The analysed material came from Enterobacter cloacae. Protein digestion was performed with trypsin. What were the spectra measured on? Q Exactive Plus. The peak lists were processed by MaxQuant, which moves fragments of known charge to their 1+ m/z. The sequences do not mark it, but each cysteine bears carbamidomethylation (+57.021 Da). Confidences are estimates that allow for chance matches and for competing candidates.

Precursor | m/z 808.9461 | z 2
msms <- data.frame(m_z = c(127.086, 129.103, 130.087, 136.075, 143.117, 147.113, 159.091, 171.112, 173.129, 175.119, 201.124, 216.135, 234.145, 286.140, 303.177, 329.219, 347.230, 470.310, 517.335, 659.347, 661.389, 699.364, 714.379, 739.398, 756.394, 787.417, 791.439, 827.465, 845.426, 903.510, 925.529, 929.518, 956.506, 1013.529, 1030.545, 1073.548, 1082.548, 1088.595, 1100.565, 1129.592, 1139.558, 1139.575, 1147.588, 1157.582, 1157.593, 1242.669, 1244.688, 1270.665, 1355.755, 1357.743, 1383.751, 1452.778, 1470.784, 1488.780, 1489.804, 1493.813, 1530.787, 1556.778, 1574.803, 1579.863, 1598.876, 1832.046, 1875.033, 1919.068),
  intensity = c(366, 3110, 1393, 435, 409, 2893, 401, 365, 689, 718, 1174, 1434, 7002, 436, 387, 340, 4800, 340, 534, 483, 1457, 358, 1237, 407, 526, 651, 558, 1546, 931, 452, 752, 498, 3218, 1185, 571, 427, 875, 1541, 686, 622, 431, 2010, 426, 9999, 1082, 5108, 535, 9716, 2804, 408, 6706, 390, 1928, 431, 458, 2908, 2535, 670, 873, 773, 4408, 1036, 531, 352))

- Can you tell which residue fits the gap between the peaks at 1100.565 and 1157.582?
  Taking the difference yields 57.017, in agreement with glycine (G), residue mass 57.021.

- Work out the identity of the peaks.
  147.113 -> y1 +K; 234.145 -> y2 +S; 347.230 -> y3 +L; 517.335 -> y5 +GI; 661.389 -> y7 +GS; 903.510 -> y9 +IE; 1147.588 -> y11 +DE; 201.124 -> b2 +SL; 470.310 -> b4 +LR; 714.379 -> b6 +DE; 827.465 -> b7 +I; 956.506 -> b8 +E; 1013.529 -> b9 +G; 1100.565 -> b10 +S; 1157.582 -> b11 +G; 1270.665 -> b12 +I; 1383.751 -> b13 +L; 1470.784 -> b14 +S; 129.103 -> y1-H2O; 130.087 -> y1-NH3; 216.135 -> y2-H2O; 329.219 -> y3-H2O; 1082.548 -> b10-H2O; 1139.575 -> b11-H2O; 1452.778 -> b14-H2O; 173.129 -> a2; 1129.592 -> a11; 1242.669 -> a12; 1355.755 -> a13; 143.117 -> int GI-CO; 171.112 -> int GI

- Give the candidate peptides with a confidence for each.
  SLLRDEIEGSGILSK, high, 99%

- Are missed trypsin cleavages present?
  Yes: after R4 (1 in all).

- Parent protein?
  DNA-directed RNA polymerase subunit beta (rpoB, A0A3R8YZ93), residues 408 to 422; it is shared, with other genes numbering 1.